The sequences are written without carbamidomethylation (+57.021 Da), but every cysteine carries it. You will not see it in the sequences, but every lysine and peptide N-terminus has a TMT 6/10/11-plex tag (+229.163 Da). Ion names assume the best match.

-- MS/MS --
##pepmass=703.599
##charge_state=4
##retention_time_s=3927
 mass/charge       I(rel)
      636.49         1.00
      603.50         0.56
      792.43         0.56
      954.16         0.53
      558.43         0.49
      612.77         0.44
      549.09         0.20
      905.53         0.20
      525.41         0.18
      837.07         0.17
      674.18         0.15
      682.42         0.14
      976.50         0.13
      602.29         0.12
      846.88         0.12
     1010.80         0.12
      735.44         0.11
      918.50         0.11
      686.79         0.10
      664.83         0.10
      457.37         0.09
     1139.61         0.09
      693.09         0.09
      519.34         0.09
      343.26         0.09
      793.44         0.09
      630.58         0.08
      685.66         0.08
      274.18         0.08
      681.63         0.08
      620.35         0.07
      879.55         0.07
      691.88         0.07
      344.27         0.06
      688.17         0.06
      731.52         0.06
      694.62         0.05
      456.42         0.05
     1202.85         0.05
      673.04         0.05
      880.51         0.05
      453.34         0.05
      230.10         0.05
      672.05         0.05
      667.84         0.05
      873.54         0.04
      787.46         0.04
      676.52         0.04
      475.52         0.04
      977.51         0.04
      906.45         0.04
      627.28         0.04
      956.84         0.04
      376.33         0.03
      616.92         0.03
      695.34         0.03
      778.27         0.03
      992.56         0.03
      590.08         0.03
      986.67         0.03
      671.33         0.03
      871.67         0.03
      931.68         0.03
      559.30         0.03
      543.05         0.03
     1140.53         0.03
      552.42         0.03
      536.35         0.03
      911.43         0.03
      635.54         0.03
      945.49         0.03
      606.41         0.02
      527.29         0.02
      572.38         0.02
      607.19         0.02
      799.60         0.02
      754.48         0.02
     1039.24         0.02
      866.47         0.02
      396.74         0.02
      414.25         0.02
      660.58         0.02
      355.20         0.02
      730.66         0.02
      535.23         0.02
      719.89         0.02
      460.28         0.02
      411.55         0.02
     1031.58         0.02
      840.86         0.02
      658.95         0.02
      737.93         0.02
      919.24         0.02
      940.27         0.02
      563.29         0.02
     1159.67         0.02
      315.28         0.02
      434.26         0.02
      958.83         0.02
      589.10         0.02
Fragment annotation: 274.18: y2 +VR, 460.28: y4 +AD, 620.35: y5 +C, 735.44: y6 +D, 792.43: y7 +G, 905.53: y8 +I, 976.50: y9 +A, 1139.61: y10 +Y, 572.38: b3 +VNE, 787.46: b12 2+, 837.07: b13 2+ +V, 558.43: b13 3+, 918.50: b14 2+ +Y, 612.77: b14 3+, 954.16: b15 2+ +A, 636.49: b15 3+, 1010.80: b16 2+ +I, 674.18: b16 3+, 1039.24: b17 2+ +G, 693.09: b17 3+, 846.88: b21 3+, 602.29: y5-H2O, 525.41: b7 2+ or b12 3+, 793.44: y7 M+1, 906.45: y8 M+1, 977.51: y9 M+1, 1140.53: y10 M+1
Putative IDs:
* VNEHLQVEGHSNVYAIGDCADVR 0.99
Matched intensity: 58%
Backbone bonds with an ion: 10 of 22
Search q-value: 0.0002
Source protein: Ferroptosis suppressor protein 1 (AIFM2, Q9BRQ8)
Observed mass: 2810.367 Da

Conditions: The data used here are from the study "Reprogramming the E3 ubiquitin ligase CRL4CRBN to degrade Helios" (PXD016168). The sample was taken from Homo sapiens. Conditions of this sample: run type: fraction series; strain: Jurkat; material: cells; health: T-cell acute lymphoblastic leukemia cell line; time: 4 hours; tmt channels: vehicle (DMSO) x3, ALV1 1 µM, ALV2 1 µM; fraction: 15. The enzyme used for digestion was trypsin. Instrument used: Orbitrap Fusion Lumos. Fragmentation used: CID. Fragment masses are of low resolution, good to about 0.5 m/z.